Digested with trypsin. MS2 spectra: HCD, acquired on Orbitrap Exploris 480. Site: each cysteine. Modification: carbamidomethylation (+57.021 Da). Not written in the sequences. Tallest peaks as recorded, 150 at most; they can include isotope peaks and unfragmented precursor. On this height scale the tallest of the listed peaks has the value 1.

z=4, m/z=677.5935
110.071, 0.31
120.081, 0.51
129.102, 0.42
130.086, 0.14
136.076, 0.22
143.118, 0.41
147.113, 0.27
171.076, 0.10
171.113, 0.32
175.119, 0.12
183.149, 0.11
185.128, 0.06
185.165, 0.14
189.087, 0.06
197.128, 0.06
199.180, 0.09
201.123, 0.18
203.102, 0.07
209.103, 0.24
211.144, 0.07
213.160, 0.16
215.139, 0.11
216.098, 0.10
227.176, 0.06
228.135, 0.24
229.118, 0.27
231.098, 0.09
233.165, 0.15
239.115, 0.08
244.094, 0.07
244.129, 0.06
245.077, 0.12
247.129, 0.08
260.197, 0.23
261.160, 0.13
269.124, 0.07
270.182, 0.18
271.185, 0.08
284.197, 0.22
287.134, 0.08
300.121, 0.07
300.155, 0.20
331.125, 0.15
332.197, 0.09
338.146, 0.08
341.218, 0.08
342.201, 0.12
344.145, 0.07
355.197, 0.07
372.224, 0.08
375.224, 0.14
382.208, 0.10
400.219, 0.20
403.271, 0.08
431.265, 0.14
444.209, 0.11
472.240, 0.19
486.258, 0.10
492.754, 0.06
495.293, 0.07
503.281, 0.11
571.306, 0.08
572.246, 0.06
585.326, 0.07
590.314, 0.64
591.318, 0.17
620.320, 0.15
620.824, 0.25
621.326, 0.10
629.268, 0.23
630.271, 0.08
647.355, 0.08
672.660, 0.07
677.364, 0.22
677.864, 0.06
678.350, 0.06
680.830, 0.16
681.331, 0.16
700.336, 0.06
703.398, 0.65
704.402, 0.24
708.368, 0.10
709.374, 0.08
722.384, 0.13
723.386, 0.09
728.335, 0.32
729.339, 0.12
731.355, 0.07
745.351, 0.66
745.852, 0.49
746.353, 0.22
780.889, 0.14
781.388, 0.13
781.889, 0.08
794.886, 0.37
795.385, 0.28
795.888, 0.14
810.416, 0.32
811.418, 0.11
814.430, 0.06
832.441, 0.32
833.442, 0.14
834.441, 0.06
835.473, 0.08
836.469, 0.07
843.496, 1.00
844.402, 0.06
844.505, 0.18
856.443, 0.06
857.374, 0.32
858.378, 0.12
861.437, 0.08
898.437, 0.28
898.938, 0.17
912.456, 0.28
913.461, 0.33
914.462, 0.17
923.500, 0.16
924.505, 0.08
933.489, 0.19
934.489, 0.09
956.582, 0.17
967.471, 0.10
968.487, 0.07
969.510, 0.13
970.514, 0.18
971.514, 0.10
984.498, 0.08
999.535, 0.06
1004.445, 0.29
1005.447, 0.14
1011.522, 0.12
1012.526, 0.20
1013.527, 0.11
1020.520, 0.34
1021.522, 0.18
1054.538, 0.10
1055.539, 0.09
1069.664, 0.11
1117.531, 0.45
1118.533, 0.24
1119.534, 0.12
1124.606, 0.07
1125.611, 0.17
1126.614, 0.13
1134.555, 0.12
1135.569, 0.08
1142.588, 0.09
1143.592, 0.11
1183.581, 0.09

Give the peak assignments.
y1 +K 147.11, y2 +L 260.20, y3 +D 375.22, y4 +Q 503.28, y5 +S 590.31, y6 +L 703.40, y7 +E 832.44, y8 +T 933.49, y9 +S 1020.52, b2 +HA 209.10, b3 +E 338.15, b5 +SF 572.25, b6 +G 629.27, b7 +V 728.34, b8 +E 857.37, b9 +F 1004.45, b10 +L 1117.53, b12++ +KD 680.83, b13++ +E 745.35, b14++ +V 794.89, y1-H2O 129.10, y1-NH3 130.09, y4-NH3 486.26, y7-H2O 814.43, a7 700.34, int SQD 331.13, int DEV 344.15, int LSQD 444.21, int KDEV 472.24, Imm-H 110.07, Imm-F 120.08, y5 isotope 591.32, b6 isotope 630.27, b12++ isotope 681.33, y6 isotope 704.40, b7 isotope 729.34, b13++ isotope 745.85, b13++ 2nd isotope 746.35, b14++ isotope 795.39, b14++ 2nd isotope 795.89, y7 isotope 833.44, y7 2nd isotope 834.44, b8 isotope 858.38, y8 isotope 934.49, b9 isotope 1005.45, y9 isotope 1021.52, b10 isotope 1118.53, b10 2nd isotope 1119.53

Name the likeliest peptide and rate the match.
1) HAESFGVEFLKDEVVSTELSQDLK [high]
Looks chimeric with: GIEMIYQQLMK (2+), giving b2 171.11, b3 300.16, y5 647.36, y6 810.42, y7 923.50, y8 1054.54, y9 1183.58